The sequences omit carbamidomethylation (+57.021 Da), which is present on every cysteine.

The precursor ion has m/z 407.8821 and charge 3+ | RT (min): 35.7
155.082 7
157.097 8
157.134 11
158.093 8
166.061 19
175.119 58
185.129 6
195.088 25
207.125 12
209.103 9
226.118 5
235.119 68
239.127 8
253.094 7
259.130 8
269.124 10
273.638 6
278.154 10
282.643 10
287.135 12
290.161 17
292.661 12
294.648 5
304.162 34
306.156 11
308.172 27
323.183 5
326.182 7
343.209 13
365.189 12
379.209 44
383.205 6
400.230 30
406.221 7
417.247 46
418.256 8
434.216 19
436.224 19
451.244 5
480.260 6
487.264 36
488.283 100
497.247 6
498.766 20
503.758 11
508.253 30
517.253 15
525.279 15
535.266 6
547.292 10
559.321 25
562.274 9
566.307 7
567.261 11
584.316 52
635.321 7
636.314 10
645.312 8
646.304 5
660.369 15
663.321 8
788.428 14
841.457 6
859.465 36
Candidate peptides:
1) GAPHAQTAAIER: very high
Mods: none
Chemical formula: C51H84N18O17
Calculated monoisotopic mass: 1220.6262 Da
Bond coverage: 10 of 11
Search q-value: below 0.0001
Taxon: Ruegeria pomeroyi
Precursor neutral mass: 1220.624 Da
Residues the ladder does not order: G1-A2
Annotated peaks: 158.093 y(1)-NH3, 175.119 y(1), 226.118 b(3), 287.135 y(2)-NH3, 304.162 y(2), 306.156 int. APH, 406.221 a(5), 417.247 y(3), 434.216 b(5), 488.283 y(4), 498.766 y(9) 2+, 535.266 int. PHAQT, 547.292 y(10) 2+, 559.321 y(5), 562.274 b(6), 645.312 b(7)-H2O, 660.369 y(6), 663.321 b(7), 788.428 y(7), 841.457 y(8)-H2O, 859.465 y(8)

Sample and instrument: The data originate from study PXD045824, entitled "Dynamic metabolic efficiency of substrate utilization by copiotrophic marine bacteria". The study's record names Alteromonas macleodii and Ruegeria pomeroyi DSS-3. Experimental condition: strain: DSS-3; material: cells; medium: acetate. Proteins were cut into peptides with trypsin. The mass spectrometer used for acquisition was Orbitrap Fusion.